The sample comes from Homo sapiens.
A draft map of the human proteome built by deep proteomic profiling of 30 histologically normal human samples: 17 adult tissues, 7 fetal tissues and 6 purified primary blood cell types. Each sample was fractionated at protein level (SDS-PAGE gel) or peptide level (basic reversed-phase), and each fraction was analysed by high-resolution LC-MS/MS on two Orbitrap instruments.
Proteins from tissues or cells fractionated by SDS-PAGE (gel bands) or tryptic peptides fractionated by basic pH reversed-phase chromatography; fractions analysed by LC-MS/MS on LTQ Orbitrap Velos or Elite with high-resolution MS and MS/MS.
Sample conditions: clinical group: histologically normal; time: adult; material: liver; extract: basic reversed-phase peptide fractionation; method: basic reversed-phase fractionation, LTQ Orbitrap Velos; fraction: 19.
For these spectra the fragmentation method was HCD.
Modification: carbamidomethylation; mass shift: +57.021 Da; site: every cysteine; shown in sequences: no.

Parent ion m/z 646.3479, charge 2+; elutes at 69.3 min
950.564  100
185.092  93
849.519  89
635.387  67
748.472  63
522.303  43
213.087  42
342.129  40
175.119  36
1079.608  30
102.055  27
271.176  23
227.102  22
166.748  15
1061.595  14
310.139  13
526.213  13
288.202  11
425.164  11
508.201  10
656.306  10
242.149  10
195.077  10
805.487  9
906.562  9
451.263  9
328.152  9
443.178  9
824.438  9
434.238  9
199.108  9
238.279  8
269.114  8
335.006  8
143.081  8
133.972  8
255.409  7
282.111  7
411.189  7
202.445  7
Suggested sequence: DPETTLLAYLR
Conf.: 0.99
Modified residues: none
Theoretical neutral mass: 1290.6820 Da
Precursor error: -0.6 ppm
Bonds covered: 9 of 10
Species: Homo sapiens
Marked peaks:
950.564  100 y8
185.092  93 a2
849.519  89 y7
635.387  67 y5
748.472  63 y6
522.303  43 y4
213.087  42 b2
342.129  40 b3
175.119  36 y1
1079.608  30 y9
102.055  27 Imm-E
271.176  23 y2-NH3
227.102  22 int(PE)
166.748  15 ?
1061.595  14 y9-H2O
310.139  13 int(PET-H2O)
526.213  13 b5-H2O
288.202  11 y2
425.164  11 b4-H2O
508.201  10 ?
656.306  10 ?
242.149  10 ?
195.077  10 b2-H2O
805.487  9 ?
906.562  9 ?
451.263  9 y3
328.152  9 int(PET)
443.178  9 b4
824.438  9 ?
434.238  9 y3-NH3
199.108  9 int(PE-CO)
238.279  8 ?
269.114  8 ?
335.006  8 ?
143.081  8 ?
133.972  8 ?
255.409  7 ?
282.111  7 ?
411.189  7 ?
202.445  7 ?